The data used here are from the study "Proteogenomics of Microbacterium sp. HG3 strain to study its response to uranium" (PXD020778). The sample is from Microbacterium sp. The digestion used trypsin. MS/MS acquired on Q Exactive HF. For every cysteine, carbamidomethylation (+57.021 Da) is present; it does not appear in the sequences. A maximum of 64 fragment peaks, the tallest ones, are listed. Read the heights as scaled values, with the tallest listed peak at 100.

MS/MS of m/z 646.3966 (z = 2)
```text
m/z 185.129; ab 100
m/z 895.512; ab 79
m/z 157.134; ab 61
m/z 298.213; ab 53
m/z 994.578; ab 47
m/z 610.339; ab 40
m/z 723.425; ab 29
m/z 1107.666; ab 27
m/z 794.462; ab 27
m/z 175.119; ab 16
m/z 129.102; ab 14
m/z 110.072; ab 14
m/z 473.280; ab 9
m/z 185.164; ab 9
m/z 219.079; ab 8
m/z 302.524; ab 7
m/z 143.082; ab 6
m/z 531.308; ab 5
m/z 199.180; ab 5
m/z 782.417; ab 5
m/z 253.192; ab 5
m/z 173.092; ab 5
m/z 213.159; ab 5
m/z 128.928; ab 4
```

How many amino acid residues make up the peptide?
A total of 12 residues.

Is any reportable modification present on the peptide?
No, nothing to report.

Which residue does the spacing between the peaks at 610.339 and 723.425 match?
The gap is 113.086, which matches leucine or isoleucine (L/I), residue mass 113.084.

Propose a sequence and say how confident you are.
AILVTAIHNARL
ID confidence: very high, 99%
Alternatives: none close

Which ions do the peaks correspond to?
b2 at 185.13 | y8 at 895.51 | a2 at 157.13 | b3 at 298.21 | y9 at 994.58 | y5 at 610.34 | y6 at 723.43 | y10 at 1107.67 | y7 at 794.46 | immonium H at 110.07 | y4 at 473.28 | int LV-CO at 185.16 | int TA at 173.09 | int LV at 213.16

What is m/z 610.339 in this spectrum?
The ion at m/z 610.339 is y5, corresponding to the last 5 residues (HNARL), charge 1+.

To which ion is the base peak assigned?
You are looking at b2 at m/z 185.129, which corresponds to the first 2 residues (AI), charge 1+.